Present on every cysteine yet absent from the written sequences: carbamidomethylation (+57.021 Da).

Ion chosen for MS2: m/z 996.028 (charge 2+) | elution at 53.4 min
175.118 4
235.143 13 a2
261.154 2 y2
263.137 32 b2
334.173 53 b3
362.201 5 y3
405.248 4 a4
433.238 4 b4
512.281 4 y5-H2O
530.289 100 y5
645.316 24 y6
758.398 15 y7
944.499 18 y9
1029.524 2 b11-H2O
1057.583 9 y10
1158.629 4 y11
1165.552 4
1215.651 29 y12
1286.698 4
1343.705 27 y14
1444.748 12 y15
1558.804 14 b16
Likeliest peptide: VYAVNTGAGTLSVIDPATNK - very high, 99%
Modified residues: none; Calculated mass: 1990.0371 Da; Bond coverage: 15 of 19; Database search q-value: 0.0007; Neutral mass: 1990.041 Da

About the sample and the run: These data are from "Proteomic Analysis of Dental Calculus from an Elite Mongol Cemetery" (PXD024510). The digest was prepared with trypsin. Measurements were performed with Q Exactive as the instrument.